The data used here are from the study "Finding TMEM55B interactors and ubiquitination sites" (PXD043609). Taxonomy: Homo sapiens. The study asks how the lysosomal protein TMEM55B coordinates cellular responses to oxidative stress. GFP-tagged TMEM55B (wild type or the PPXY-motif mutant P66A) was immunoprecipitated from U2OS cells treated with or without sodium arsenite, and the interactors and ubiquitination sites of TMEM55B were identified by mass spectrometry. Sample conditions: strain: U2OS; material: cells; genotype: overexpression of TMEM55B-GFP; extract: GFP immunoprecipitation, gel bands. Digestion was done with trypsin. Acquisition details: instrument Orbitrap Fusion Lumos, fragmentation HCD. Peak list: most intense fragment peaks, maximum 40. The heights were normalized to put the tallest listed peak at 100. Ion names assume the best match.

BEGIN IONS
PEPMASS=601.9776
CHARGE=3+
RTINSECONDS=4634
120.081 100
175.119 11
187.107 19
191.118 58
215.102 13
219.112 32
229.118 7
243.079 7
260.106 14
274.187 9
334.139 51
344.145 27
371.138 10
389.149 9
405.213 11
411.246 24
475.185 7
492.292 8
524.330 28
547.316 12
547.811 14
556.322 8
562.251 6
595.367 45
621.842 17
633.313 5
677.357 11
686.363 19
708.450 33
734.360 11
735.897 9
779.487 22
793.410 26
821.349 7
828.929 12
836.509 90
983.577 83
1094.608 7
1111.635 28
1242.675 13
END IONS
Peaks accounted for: 120.081 = imm. F, 175.119 = y1, 187.107 = int(DV-28), 191.118 = a2, 215.102 = int(DV), 219.112 = b2, 229.118 = int(VE), 260.106 = int(MQ), 274.187 = y2, 334.139 = b3, 344.145 = int(DVE), 371.138 = int(EMQ-18), 389.149 = int(EMQ), 411.246 = y3, 475.185 = int(DVEM), 492.292 = y9^2, 524.330 = y4, 547.811 = y10-17^2, 556.322 = y10^2, 562.251 = b5, 595.367 = y5, 621.842 = y11^2, 677.357 = y12-18^2, 686.363 = y12^2, 708.450 = y6, 735.897 = y13^2, 779.487 = y7, 793.410 = y14^2, 821.349 = b7, 828.929 = y15^2, 836.509 = y8, 983.577 = y9, 1094.608 = y10-17, 1111.635 = y10, 1242.675 = y11
Suggested sequence: FADVEMQFGALALHVR
Confidence: near certain
Formula: C82H126N22O22S | Calculated mass: 1802.9138 Da | Mass error: -1.6 ppm | Bond coverage: 15 of 15 | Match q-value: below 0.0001 | Protein match: Teneurin-3 (TENM3, Q9P273) | Position in protein: 2593-2608 | Species: Homo sapiens